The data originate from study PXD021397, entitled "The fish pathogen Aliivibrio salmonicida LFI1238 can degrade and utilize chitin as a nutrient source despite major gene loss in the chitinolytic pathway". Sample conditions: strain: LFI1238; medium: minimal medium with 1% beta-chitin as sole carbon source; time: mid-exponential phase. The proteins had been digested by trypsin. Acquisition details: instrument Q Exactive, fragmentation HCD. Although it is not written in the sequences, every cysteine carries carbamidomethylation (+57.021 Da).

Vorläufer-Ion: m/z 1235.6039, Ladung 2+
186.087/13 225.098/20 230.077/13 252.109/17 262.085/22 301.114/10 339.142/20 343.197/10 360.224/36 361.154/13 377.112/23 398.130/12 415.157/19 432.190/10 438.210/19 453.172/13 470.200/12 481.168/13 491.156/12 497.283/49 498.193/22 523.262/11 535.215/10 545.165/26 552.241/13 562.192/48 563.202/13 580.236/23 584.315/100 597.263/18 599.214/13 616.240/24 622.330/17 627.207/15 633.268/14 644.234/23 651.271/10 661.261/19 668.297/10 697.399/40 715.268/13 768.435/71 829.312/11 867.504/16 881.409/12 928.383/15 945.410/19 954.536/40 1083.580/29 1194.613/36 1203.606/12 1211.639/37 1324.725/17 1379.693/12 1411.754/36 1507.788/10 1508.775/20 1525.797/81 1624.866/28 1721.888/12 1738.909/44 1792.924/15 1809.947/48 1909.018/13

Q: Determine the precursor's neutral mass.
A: A neutral mass of 2469.193 Da follows from (m/z − 1.00728) × 2.

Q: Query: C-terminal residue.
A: Lysine (K).

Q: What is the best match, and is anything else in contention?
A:
#1 ANDNM(ox)VANVNSIQESVALSHNVK (very high)

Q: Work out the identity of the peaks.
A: 360.224 y3; 497.283 y4; 584.315 y5; 697.399 y6; 768.435 y7; 867.504 y8; 954.536 y9; 1083.580 y10; 1211.639 y11; 1324.725 y12; 1411.754 y13; 1525.797 y14; 1624.866 y15; 1738.909 y16; 1809.947 y17; 1909.018 y18; 186.087 b2; 301.114 b3; 415.157 b4; 562.192 b5; 661.261 b6; 945.410 b9; 343.197 y3-NH3; 1194.613 y11-NH3; 1507.788 y14-H2O; 1508.775 y14-NH3; 1721.888 y16-NH3; 1792.924 y17-NH3; 398.130 b4-NH3; 498.193 b5-CH4SO; 545.165 b5-NH3; 597.263 b6-CH4SO; 644.234 b6-NH3; 668.297 b7-CH4SO; 715.268 b7-NH3; 829.312 b8-NH3; 881.409 b9-CH4SO; 928.383 b9-NH3; 633.268 a6; 1203.606 parent-CH4SO^2+; 225.098 internal SH; 230.077 internal ND; 252.109 internal HN; 262.085 internal NM(ox); 339.142 internal SHN; 361.154 internal NM(ox)V; 377.112 internal DNM(ox); 432.190 internal NM(ox)VA; 438.210 internal SHNV; 491.156 internal NDNM(ox)

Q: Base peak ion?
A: The ion y5 accounts for m/z 584.315: the last 5 residues (SHNVK), charge 1+.

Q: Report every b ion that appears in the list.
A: b2, b3, b4, b5, b6 and b9.

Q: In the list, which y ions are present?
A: y3, y4, y5, y6, y7, y8, y9, y10, y11, y12, y13, y14, y15, y16, y17 and y18.

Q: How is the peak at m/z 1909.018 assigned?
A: Assignment for m/z 1909.018: y18, i.e. the last 18 residues (VANVNSIQESVALSHNVK), charge 1+.